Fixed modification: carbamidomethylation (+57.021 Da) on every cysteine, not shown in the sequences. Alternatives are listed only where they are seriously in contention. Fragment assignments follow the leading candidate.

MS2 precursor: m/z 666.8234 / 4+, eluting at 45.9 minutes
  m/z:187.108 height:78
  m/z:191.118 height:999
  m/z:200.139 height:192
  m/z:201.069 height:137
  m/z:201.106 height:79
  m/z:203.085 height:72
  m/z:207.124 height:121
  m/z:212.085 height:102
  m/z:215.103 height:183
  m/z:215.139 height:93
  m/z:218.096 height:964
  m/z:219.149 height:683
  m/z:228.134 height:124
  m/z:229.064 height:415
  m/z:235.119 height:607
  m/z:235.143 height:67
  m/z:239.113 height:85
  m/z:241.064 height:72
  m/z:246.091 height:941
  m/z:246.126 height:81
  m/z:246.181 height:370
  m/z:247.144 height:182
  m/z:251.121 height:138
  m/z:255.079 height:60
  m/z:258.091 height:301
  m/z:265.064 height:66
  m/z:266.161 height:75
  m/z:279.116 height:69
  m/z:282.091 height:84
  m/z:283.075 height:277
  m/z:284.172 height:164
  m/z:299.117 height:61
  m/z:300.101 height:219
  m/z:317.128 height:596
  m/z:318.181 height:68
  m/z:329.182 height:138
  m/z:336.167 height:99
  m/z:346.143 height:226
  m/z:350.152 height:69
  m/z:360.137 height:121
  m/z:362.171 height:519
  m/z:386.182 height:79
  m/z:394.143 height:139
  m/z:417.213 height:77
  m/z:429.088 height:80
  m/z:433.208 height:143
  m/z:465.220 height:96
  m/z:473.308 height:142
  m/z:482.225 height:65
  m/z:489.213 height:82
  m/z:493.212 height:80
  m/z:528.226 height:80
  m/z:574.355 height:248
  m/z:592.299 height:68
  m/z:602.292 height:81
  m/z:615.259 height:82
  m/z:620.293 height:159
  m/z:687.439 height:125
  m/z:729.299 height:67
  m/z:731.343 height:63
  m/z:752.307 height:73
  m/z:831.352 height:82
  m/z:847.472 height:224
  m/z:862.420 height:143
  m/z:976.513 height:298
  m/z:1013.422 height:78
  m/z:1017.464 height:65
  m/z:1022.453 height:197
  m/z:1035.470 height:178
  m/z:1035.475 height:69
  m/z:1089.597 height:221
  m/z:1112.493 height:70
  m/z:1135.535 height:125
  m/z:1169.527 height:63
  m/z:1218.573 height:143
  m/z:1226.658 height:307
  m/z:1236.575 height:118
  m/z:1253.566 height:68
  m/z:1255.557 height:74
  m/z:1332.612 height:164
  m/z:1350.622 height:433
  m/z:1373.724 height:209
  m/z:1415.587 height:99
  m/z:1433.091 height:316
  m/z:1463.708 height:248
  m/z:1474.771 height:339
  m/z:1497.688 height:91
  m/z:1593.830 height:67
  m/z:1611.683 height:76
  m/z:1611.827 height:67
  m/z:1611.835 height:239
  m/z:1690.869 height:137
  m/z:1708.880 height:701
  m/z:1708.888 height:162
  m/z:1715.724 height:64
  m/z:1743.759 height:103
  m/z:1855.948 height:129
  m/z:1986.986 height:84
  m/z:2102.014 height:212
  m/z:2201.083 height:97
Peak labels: 246.181 y2 +VK, 473.308 y4 +NI, 574.355 y5 +T, 687.439 y6 +I, 847.472 y7 +C, 976.513 y8 +E, 1089.597 y9 +L, 1226.658 y10 +H, 1373.724 y11 +F, 1474.771 y12 +T, 1611.835 y13 +H, 1708.880 y14 +P, 1855.948 y15 +F, 1986.986 y16 +M, 2102.014 y17 +D, 2201.083 y18 +V, 246.091 b2 +NM, 317.128 b3 +A, 1593.830 y13-H2O, 1690.869 y14-H2O, 229.064 b2-NH3, 299.117 b3-H2O, 300.101 b3-NH3, 218.096 a2, 318.181 int(AFV), 329.182 int(ITN), 336.167 int(PHT), 346.143 int(VDM), 350.152 int(MAF), 362.171 int(FVD), 386.182 int(HTF), 394.143 int(DMF), 433.208 int(AFVD), 489.213 int(CITN), 493.212 int(FVDM), 620.293 int(PHTFH)
Peptide candidates:
1. NMAFVDMFPHTFHLECITNIVK (prob. 0.99)
Mods: only the fixed ones | Elemental formula: C121H182N30O32S3 | Theoretical neutral mass: 2663.2699 Da | Precursor mass error: -2.0 ppm | Backbone bonds with an ion: 18 of 21 | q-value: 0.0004 | Protein match: RNA (Uracil-5-)methyltransferase, putative (PF3D7_1133800, Q8II27) | Species: Plasmodium falciparum | Stretches of unproven order: N1-M2, N19-I20, V21-K22

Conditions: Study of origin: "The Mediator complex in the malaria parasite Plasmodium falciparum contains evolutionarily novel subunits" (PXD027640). The sample comes from Plasmodium falciparum 3D7. Recorded for this sample: strain: 3D7; genotype: PfMed31 HA-tagged; treatment: bait: PfMed31-HA. Digestion: trypsin. Analysis was carried out on Q Exactive.